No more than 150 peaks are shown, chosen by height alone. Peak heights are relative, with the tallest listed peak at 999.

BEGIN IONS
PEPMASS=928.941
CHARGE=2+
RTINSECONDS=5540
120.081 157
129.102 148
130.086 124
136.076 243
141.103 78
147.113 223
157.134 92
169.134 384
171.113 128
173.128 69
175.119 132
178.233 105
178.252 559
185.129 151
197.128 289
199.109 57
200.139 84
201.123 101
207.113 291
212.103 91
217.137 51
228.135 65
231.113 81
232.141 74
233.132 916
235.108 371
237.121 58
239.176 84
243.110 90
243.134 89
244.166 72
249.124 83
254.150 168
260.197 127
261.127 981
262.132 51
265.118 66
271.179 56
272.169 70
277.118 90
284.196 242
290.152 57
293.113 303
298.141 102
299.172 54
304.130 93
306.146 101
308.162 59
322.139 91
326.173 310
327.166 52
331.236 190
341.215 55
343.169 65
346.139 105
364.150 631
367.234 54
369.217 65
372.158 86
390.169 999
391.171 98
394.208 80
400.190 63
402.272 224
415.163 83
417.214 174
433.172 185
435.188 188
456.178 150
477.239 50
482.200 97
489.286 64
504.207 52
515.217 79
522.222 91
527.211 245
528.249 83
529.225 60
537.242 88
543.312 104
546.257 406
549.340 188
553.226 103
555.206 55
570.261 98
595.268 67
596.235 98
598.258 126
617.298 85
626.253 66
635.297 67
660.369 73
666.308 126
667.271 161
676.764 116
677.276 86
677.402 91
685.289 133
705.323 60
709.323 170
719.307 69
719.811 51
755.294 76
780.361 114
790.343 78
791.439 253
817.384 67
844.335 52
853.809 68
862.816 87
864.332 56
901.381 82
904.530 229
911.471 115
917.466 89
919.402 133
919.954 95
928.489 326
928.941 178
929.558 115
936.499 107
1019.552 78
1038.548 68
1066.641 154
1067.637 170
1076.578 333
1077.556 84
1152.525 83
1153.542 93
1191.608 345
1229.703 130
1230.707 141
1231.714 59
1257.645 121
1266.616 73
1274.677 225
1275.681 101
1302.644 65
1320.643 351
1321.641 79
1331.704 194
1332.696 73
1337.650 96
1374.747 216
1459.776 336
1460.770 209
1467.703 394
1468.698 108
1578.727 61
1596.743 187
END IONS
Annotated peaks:
| m/z | ion |
|---|---|
| 147.113 | y1 |
| 260.197 | y2 |
| 331.236 | y3 |
| 402.272 | y4 |
| 549.340 | y5 |
| 677.402 | y6 |
| 791.439 | y7 |
| 904.530 | y8 |
| 1019.552 | y9 |
| 1076.578 | y10 |
| 1191.608 | y11 |
| 1320.643 | y12 |
| 1467.703 | y13 |
| 1596.743 | y14 |
| 261.127 | b2 |
| 390.169 | b3 |
| 537.242 | b4 |
| 129.102 | y1-18 |
| 130.086 | y1-17 |
| 660.369 | y6-17 |
| 1302.644 | y12-18 |
| 1578.727 | y14-18 |
| 197.128 | b2-64 |
| 326.173 | b3-64 |
| 372.158 | b3-18 |
| 233.132 | a2 |
| 928.941 | precursor^2+ |
| 290.152 | internal FAA |
| 120.081 | imm(F) |
| 262.132 | b2 isotope |
| 391.171 | b3 isotope |
| 1321.641 | y12 isotope |
| 1468.698 | y13 isotope |
Peptide matches:
1) M[Oxidation]LEFEDGDLNQFAAIK (confidence 99%)
Molecular formula: C82H125N19O28S
Theoretical neutral mass: 1855.8662 Da
Backbone bonds with an ion: 14 of 15
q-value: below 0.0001
Residues the ladder does not order: M1-L2

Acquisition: Species of origin: Moorella thermoacetica ATCC 39073. Conditions of this sample: strain: ATCC 39073. The peptides result from digestion with trypsin. The spectra come from Orbitrap Fusion Lumos, and fragmentation was by HCD.